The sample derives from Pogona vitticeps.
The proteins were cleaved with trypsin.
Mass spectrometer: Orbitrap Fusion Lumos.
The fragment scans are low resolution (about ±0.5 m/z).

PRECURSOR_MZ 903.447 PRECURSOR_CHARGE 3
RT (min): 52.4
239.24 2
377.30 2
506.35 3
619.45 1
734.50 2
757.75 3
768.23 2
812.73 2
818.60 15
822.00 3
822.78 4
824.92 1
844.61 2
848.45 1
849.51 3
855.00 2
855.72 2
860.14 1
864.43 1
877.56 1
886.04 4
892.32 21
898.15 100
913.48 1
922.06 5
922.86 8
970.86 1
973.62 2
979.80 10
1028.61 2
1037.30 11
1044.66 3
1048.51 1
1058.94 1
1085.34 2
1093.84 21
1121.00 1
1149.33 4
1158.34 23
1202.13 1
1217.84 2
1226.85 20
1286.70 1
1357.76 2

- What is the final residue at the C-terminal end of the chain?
  Arginine (R)

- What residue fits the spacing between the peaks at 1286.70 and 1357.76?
  The two peaks differ by 71.06; this matches alanine (A), residue mass 71.04.

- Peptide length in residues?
  It has 23 residues.

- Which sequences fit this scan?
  {"QQHELDDAEERAEIAESQVNKLR": "almost certain, 99%"}

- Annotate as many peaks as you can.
  239.24: b_2-H2O
377.30: b_3-NH3
506.35: b_4-NH3
822.00: y_14 2+
844.61: y_7
849.51: b_7-NH3
922.06: y_16 2+
979.80: y_17 2+
1037.30: y_18 2+
1044.66: y_9
1093.84: y_19 2+
1149.33: y_20-H2O 2+
1158.34: y_20 2+
1217.84: y_21-H2O 2+
1226.85: y_21 2+
1286.70: y_11
1357.76: y_12

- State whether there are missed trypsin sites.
  The missed-cleavage count is 2, with no cut after R11 and K21.

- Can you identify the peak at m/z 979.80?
  That peak, m/z 979.80, is y_17 2+: the last 17 residues (DAEERAEIAESQVNKLR), charge 2+.